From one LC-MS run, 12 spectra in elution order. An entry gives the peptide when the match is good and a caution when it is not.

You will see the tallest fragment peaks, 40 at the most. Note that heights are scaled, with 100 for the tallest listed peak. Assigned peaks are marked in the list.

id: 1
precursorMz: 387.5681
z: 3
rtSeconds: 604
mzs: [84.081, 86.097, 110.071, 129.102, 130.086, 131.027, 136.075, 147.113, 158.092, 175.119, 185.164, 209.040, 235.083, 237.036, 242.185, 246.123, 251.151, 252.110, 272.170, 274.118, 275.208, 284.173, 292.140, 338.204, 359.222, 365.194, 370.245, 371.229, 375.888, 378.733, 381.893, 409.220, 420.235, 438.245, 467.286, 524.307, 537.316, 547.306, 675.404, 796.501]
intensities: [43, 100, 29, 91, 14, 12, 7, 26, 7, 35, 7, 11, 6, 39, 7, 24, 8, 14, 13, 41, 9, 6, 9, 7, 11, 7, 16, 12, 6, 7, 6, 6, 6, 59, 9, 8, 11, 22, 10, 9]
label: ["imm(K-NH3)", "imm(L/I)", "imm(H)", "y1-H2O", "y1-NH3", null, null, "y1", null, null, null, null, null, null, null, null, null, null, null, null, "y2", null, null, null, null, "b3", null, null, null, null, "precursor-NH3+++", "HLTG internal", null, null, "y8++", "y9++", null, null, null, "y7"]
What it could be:
  INHLTGHLKK | 99%
Explained intensity: 46%
Bonds covered: 5 of 9
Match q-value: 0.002

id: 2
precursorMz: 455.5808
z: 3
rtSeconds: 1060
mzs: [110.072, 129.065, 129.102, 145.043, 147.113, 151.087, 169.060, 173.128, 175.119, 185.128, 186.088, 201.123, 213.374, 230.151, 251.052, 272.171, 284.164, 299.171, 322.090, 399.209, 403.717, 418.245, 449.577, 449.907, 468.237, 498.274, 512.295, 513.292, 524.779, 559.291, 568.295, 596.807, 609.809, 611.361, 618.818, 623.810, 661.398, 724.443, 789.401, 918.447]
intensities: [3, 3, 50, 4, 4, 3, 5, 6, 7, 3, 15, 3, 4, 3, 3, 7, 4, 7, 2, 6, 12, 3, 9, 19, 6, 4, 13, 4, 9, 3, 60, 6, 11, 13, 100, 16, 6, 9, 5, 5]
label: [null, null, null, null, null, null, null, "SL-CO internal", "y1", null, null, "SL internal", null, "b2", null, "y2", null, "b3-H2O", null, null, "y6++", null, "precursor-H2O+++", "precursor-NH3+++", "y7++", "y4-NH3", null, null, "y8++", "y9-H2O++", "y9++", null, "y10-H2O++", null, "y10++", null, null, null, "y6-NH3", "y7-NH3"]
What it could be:
  KTSLEQYSRPR | 99%
Explained intensity: 61%
Bonds covered: 7 of 10
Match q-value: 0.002

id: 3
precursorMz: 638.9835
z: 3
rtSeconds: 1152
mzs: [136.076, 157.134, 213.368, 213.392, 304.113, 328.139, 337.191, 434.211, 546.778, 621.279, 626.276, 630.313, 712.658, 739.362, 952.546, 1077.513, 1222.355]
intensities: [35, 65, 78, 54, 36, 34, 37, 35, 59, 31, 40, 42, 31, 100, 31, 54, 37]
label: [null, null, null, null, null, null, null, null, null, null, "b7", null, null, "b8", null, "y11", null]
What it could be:
  TMGHAGAIVGGSDDTAQAKK | 60%

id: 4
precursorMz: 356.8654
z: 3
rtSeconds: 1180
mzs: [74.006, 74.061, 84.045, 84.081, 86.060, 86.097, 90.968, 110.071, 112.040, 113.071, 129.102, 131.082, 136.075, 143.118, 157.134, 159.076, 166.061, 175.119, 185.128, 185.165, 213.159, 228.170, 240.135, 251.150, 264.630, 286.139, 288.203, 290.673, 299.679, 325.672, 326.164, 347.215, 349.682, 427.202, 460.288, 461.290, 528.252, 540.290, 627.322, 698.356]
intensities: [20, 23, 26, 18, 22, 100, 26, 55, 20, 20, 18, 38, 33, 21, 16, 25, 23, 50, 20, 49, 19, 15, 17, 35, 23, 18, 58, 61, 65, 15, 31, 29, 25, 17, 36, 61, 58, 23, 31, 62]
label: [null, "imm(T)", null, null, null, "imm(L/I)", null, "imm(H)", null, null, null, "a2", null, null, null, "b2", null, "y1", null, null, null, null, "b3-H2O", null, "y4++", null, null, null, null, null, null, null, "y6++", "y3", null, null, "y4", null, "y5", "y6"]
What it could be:
  GTVIAVTHDR | 99%
Explained intensity: 40%
Bonds covered: 6 of 9
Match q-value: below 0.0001

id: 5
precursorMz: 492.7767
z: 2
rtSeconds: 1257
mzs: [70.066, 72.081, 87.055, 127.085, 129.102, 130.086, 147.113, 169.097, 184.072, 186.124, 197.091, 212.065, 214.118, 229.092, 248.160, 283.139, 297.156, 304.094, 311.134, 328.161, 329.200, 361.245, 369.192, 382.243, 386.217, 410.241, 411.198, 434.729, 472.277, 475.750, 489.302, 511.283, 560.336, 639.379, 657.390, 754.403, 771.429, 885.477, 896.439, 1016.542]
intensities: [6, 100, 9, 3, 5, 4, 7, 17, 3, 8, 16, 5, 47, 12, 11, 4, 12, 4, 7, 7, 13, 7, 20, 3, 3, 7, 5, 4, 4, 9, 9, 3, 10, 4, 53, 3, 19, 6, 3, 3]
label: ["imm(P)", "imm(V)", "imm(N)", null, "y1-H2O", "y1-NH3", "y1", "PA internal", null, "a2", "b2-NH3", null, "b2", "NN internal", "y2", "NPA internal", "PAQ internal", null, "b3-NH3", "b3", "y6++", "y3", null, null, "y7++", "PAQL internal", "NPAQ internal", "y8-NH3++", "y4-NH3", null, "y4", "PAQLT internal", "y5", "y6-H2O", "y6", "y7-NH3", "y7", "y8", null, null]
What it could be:
  VNNPAQLTK | 99%
Explained intensity: 89%
Bonds covered: 8 of 8
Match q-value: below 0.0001

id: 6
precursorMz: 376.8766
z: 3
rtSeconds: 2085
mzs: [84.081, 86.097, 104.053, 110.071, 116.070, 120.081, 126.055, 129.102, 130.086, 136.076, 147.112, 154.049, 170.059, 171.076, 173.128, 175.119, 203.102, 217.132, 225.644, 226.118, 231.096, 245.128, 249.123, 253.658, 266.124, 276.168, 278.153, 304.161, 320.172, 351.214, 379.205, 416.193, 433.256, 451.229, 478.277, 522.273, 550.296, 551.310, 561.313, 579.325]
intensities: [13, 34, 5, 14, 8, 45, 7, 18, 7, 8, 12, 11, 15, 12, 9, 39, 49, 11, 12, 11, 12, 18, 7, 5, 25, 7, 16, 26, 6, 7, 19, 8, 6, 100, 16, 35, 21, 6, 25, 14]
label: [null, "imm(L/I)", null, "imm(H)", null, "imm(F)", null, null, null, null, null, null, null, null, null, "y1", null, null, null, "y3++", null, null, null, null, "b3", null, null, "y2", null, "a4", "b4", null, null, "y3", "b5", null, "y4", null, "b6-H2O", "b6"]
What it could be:
  AGHLVTVFER | 99%
Explained intensity: 55%
Bonds covered: 7 of 9
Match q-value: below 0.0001

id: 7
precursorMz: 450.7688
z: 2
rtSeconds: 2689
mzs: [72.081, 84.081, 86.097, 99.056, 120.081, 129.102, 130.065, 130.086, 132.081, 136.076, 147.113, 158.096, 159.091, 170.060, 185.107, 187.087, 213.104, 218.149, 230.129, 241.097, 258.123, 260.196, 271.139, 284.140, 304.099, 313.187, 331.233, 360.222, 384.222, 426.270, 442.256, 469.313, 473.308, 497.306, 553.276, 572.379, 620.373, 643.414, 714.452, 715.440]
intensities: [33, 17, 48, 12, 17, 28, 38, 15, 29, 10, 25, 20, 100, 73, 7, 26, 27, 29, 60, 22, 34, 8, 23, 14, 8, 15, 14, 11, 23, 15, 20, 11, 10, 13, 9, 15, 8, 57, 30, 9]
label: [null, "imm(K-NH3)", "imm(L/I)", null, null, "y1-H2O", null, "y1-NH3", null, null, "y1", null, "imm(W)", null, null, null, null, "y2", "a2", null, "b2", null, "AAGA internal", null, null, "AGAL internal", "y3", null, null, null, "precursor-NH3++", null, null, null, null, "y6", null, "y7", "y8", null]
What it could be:
  WAAGALLAK | 99%
Explained intensity: 54%
Bonds covered: 6 of 8
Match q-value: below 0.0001

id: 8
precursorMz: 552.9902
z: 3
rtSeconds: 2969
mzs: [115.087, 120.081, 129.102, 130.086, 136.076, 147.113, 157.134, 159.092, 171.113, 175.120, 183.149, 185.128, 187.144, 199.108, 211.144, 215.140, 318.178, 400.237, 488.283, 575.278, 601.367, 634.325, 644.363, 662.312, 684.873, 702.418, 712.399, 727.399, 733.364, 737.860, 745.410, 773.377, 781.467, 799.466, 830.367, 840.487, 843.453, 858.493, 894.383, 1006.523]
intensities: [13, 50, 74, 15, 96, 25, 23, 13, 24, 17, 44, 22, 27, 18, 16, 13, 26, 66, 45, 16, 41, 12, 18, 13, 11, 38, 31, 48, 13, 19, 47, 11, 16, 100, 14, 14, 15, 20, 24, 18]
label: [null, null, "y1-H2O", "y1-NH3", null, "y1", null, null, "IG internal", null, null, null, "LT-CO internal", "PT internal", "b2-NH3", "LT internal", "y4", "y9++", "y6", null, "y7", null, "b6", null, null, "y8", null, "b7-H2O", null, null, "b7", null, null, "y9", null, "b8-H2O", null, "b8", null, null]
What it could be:
  KVSESLTIPTIGIGGGK | 99%
Explained intensity: 58%
Bonds covered: 8 of 16
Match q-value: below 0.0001

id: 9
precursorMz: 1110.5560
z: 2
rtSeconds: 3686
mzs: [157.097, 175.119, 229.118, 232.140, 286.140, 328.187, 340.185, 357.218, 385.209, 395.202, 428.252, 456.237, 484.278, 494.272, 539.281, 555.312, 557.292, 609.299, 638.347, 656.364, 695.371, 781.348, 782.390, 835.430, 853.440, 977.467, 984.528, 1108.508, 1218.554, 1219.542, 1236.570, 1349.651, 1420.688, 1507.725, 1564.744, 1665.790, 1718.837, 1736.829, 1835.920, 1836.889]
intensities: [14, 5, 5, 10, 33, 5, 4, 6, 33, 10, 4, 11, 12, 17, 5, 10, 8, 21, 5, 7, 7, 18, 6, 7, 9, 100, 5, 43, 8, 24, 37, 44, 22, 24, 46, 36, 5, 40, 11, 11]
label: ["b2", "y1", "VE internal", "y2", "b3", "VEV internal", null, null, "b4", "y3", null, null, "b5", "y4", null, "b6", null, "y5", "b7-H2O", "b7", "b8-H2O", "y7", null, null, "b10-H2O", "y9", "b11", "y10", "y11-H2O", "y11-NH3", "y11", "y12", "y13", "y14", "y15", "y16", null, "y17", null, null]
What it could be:
  GVEVVATGSAIQMPVGDDVYGR | 99%
Explained intensity: 89%
Bonds covered: 18 of 21
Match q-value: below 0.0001

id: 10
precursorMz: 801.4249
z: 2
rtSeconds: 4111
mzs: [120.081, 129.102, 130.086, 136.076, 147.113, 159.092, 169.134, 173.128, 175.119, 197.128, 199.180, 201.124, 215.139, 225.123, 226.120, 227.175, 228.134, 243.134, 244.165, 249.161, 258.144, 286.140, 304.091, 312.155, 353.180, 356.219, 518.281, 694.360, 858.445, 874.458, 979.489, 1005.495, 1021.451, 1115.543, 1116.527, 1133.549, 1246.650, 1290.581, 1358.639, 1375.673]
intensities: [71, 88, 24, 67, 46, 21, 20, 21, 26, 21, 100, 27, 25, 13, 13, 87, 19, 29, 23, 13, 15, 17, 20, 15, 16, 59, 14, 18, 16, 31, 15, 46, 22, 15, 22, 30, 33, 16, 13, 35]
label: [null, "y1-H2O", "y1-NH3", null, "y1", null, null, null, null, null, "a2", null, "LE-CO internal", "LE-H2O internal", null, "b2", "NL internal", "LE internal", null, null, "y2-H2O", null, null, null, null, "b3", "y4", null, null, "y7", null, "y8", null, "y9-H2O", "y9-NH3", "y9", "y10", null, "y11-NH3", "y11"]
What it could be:
  ILELQMNLEEIEK | 99%
Explained intensity: 61%
Bonds covered: 7 of 12
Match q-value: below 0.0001

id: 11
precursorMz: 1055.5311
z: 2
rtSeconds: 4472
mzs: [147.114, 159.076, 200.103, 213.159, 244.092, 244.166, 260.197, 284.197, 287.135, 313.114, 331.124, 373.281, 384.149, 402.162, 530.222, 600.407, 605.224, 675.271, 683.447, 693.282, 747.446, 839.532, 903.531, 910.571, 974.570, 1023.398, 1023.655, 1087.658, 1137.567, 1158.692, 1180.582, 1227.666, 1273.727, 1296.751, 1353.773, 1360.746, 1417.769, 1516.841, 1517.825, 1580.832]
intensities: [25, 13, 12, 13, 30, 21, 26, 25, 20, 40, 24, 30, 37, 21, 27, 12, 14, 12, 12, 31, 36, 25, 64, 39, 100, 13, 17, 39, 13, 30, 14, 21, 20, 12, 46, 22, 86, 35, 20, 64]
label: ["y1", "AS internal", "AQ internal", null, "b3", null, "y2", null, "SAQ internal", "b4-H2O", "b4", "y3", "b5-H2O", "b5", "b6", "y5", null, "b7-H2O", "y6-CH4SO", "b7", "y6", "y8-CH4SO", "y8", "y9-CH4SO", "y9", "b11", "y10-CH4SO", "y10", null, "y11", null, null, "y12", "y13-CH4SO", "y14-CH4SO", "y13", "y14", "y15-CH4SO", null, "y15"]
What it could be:
  DGASAQYGSDAIAGVM[+15.9949]NIILK | 99%
Explained intensity: 88%
Bonds covered: 16 of 20
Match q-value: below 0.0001

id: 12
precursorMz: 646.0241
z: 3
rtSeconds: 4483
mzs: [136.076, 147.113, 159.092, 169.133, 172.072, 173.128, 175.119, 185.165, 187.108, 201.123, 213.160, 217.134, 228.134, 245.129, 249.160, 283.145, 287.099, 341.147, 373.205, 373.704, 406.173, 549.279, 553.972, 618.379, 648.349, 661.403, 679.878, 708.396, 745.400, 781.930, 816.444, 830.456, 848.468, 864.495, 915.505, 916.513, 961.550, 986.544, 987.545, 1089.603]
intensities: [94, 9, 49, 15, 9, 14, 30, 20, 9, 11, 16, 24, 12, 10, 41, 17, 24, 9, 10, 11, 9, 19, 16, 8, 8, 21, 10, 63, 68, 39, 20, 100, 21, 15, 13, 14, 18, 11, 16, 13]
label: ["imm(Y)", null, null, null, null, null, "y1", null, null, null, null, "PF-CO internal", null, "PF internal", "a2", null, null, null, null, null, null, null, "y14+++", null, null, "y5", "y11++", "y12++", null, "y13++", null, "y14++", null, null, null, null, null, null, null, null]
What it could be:
  YLPFGPVRDVMPYLIR | 90%
Explained intensity: 48%
Bonds covered: 6 of 15
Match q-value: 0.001

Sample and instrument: Sample species: Maribacter sp. MAR_2009_72. The study asks how particle-associated Maribacter strains degrade laminarin without a canonical polysaccharide utilization locus. Maribacter sp. MAR_2009_72 was grown on limiting casamino acids alone or with added laminarin, glucose or galactose, in triplicate cultures, and whole-cell proteomes were compared. Sample conditions: strain: MAR_2009_72 (DSM 29384); material: cells; medium: HaHa_100V with 0.3 g/L casamino acids; treatment: galactose; dose: 2 g/L; time: harvest at OD600 0.25. The proteins underwent trypsin digestion. Acquired on Q Exactive HF with HCD.